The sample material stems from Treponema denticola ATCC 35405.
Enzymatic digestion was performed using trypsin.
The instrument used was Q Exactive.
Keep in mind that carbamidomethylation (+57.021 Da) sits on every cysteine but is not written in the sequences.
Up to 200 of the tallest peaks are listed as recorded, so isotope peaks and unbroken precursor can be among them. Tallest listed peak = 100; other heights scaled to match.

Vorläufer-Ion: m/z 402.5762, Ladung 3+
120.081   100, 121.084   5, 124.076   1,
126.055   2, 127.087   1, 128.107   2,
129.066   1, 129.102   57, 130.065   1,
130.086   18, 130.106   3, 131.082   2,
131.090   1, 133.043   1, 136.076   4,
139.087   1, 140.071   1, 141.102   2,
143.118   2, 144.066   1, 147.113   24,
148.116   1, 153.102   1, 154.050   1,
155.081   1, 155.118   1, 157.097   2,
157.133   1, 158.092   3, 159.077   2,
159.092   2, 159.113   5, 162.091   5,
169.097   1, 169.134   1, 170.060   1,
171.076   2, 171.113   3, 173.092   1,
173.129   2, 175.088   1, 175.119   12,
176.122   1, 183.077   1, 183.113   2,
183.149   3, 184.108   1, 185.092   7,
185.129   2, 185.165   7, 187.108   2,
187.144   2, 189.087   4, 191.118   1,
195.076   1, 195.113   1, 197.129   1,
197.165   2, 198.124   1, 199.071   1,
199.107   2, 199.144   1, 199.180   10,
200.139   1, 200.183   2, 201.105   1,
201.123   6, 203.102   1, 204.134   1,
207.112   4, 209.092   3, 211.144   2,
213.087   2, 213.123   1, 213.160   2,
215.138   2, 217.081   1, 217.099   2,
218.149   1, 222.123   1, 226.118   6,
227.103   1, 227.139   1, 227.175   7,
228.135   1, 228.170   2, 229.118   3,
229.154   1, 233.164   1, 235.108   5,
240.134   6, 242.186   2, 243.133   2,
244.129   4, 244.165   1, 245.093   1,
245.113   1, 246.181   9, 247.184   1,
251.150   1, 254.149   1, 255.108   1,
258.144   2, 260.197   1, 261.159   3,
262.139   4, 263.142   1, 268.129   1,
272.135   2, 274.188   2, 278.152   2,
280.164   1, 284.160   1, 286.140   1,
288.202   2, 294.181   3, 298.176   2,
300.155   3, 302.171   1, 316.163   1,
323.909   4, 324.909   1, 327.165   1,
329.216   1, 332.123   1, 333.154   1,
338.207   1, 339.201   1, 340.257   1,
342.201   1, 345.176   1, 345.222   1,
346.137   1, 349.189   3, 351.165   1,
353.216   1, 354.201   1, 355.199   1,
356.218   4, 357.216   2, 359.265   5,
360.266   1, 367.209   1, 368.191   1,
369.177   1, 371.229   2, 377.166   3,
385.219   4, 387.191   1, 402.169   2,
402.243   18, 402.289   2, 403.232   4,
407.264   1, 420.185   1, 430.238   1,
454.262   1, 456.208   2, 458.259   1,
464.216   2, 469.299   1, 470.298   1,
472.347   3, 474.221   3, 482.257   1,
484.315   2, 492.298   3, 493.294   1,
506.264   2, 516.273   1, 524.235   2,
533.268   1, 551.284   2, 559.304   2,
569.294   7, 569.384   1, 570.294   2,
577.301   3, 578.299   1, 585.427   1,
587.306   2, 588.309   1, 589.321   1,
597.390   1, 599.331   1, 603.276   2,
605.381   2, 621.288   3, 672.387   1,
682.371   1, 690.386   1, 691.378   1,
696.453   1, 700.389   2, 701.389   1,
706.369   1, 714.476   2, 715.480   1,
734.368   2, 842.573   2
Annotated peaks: 147.113 (y1 +K) | 246.181 (y2 +V) | 359.265 (y3 +L) | 472.347 (y4 +I) | 585.427 (y5 +L) | 714.476 (y6 +E) | 842.573 (y7 +K) | 235.108 (b2 +FS) | 621.288 (b5 +EKE) | 734.368 (b6 +L) | 129.102 (y1-H2O) | 130.086 (y1-NH3) | 228.170 (y2-H2O) | 229.154 (y2-NH3) | 217.099 (b2-H2O) | 346.137 (b3-H2O) | 603.276 (b5-H2O) | 207.112 (a2) | 327.165 (SEK-H2O internal) | 338.207 (ELI-H2O internal) | 340.257 (LIL internal) | 345.176 (SEK internal) | 353.216 (KEL-H2O internal) | 356.218 (ELI internal) | 371.229 (KEL internal) | 469.299 (ELIL internal) | 474.221 (SEKE internal) | 484.315 (KELI internal) | 120.081 (imm(F)) | 121.084 (imm(F) M+1) | 130.106 (y1-H2O M+1) | 131.090 (y1-NH3 M+1) | 148.116 (y1 M+1) | 247.184 (y2 M+1) | 360.266 (y3 M+1) | 715.480 (y6 M+1)
Sequence: FSEKELILVK
How sure: 99%
Modifications: none
Calculated mass: 1204.7067 Da
Precursor mass error: +0.0 ppm
Bond coverage: 8 of 9
Protein: Bacterial extracellular solute-binding proteins, family 5 (TDE_2049, Q73L17)
Observed mass: 1204.707 Da
Residues whose order the peaks leave open: F1-S2